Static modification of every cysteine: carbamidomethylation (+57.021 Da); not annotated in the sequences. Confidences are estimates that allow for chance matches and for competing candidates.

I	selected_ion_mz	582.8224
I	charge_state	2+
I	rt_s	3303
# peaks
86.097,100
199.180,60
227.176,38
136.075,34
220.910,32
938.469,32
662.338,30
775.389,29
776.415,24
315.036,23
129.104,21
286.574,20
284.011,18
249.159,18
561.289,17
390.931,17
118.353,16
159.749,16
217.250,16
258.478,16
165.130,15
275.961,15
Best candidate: ILYLTNANSR
Conf.: weak, 60%
Peak labels: 938.47 [y8], 227.18 [b2], 199.18 [a2], 86.10 [L/I immonium], 136.08 [Y immonium]

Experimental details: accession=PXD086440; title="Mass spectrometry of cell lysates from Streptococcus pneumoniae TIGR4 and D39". Species in the dataset: Streptococcus pneumoniae TIGR4 and Streptococcus pneumoniae D39. Cell lysates of Streptococcus pneumoniae strains TIGR4, a TIGR4 prp deletion mutant and D39 were fractionated by size-exclusion chromatography to identify an unknown protease. Protein bands from SDS-PAGE of the collected fractions were excised and identified by LC-MS/MS. Digestion was done with trypsin. Recorded on Q Exactive HF.